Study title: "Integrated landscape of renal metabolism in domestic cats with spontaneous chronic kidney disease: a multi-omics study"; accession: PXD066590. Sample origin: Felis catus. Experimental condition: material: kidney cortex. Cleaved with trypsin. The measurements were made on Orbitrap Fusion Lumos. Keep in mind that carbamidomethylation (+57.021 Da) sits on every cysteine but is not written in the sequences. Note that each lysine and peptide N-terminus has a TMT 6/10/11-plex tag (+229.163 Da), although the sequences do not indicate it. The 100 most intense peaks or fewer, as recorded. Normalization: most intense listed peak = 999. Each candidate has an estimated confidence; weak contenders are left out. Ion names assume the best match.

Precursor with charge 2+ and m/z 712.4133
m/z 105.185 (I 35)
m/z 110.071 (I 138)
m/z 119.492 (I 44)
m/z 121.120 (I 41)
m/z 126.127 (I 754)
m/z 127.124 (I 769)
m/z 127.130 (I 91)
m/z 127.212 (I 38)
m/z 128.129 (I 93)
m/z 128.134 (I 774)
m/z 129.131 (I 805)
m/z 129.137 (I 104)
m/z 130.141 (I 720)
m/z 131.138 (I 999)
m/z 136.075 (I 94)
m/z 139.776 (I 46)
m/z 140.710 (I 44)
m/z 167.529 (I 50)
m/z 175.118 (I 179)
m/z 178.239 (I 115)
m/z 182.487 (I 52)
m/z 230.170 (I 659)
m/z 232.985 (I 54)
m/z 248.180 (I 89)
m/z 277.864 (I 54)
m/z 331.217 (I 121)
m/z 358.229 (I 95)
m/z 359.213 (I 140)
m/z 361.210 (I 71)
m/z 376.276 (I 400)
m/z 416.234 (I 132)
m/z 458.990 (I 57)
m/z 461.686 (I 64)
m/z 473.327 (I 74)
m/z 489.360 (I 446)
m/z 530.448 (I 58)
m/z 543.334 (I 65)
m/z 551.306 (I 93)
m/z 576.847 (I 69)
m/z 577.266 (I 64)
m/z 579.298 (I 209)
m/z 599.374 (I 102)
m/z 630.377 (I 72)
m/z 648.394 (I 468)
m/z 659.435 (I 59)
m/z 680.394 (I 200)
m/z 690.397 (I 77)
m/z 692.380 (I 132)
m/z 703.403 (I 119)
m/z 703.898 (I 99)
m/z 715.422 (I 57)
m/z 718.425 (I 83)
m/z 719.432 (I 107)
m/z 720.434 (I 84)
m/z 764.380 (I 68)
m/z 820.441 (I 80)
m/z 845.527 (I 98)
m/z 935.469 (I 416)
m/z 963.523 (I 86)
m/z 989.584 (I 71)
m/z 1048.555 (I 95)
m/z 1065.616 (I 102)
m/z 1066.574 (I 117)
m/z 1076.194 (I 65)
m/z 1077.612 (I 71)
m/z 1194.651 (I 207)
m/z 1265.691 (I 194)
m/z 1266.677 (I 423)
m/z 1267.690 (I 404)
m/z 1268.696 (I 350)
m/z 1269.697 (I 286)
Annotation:
* 126.127 = tag reporter
* 127.124 = tag reporter
* 127.130 = tag reporter
* 128.129 = tag reporter
* 128.134 = tag reporter
* 129.131 = tag reporter
* 129.137 = tag reporter
* 130.141 = tag reporter
* 131.138 = tag reporter
* 136.075 = Imm-Y
* 230.170 = cleaved tag
* 331.217 = a1
* 359.213 = b1
* 376.276 = y1
* 416.234 = b2
* 489.360 = y2
* 551.306 = a3
* 579.298 = b3
* 692.380 = b4
* 703.403 = prec-H2O^2
* 703.898 = prec-H2O^2 iso1
* 715.422 = y4-NH3
* 820.441 = b5
* 845.527 = y5
* 935.469 = b6
* 1048.555 = b7
* 1065.616 = y7
Interpretation: EGYIQDLK
How sure: high, 99%
Elemental formula: C59[13C]8H108N12[15N]2O19
Calculated monoisotopic mass: 1422.8124 Da
Mass error: -0.3 ppm
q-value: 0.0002
Organism: Felis catus
Precursor neutral mass: 1422.812 Da